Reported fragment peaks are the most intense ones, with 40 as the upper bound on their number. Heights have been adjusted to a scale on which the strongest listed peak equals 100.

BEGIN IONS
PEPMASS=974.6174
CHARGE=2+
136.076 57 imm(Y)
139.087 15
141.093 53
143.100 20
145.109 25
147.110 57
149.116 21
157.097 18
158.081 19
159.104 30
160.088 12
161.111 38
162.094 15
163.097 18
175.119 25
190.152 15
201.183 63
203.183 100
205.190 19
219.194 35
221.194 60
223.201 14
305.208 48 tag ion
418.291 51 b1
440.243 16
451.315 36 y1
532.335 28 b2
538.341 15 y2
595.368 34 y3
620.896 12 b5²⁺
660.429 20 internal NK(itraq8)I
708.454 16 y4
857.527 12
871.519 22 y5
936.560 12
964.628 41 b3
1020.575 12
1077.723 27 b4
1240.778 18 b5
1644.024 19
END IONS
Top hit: (itraq8)-INK(itraq8)IYIGSK(itraq8)
Certainty: very strong
PTMs: an iTRAQ 8-plex tag on the N-terminus, an iTRAQ 8-plex tag on K3 and an iTRAQ 8-plex tag on K9
Molecular formula: C69[13C]21H154N21[15N]3O22
Mass error: -4.2 ppm
Matched intensity: 36%
Bonds covered: 8 of 8
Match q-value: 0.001
Organism: Phaeodactylum tricornutum
Stretches of unproven order: none

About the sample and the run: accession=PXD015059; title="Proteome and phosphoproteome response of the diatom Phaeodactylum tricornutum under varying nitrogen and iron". Species of origin: Phaeodactylum tricornutum. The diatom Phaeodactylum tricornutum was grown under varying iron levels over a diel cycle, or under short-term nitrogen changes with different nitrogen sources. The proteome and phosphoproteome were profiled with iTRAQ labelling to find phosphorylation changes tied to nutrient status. The proteins had been digested by trypsin. Instrument: LTQ Orbitrap Velos.